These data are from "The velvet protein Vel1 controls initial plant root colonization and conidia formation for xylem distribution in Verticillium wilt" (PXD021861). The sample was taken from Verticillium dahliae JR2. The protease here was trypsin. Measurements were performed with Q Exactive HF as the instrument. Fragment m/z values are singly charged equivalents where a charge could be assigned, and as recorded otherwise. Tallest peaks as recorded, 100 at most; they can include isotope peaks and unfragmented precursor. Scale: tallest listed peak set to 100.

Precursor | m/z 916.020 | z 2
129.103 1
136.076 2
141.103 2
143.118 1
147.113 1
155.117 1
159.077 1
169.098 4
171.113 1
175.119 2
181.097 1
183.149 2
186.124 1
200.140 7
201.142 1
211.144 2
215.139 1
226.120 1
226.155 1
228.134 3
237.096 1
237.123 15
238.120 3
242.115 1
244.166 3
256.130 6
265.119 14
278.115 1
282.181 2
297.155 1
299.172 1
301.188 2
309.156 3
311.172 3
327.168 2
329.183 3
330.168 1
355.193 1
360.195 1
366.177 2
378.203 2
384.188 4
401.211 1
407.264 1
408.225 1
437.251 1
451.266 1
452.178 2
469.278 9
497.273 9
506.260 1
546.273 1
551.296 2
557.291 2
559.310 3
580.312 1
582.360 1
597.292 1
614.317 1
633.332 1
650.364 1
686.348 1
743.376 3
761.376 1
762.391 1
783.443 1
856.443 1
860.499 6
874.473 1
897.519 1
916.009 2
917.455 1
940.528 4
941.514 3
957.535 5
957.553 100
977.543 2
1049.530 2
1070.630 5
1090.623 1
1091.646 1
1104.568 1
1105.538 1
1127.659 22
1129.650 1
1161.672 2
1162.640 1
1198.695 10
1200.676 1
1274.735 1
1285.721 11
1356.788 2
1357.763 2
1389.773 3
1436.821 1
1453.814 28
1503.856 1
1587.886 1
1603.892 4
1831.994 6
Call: TYLPASAGLPPLVNYVR
ID confidence: 0.90
Cleavages seen: 12 of 16
Neutral mass: 1830.025 Da
Order not shown by the fragments: T1-Y2, P4-A5, P11-L12, Y15-V16
Peak assignments:
imm. Y	136.08
int. PA-CO	141.10
int. GL-CO	143.12
int. AS	159.08
int. PA	169.10
int. GL	171.11
y1	175.12
int. LP-CO	183.15
int. LP	211.14
a2	237.12
int. PAS-H2O	238.12
int. PAS	256.13
b2	265.12
int. NY	278.12
int. LPA	282.18
int. PASA	327.17
int. SAGL	329.18
b3-H2O	360.20
b3	378.20
int. PASAG	384.19
int. PPLV	407.26
y3	437.25
int. PASAGL	497.27
y4	551.30
y5	650.36
b7-H2O	686.35
b8-H2O	743.38
b8	761.38
y7	860.50
b9	874.47
precursor++	916.01
y8-NH3	940.53
y8	957.55
y9	1070.63
y10	1127.66
y11	1198.70
y12	1285.72
y14	1453.81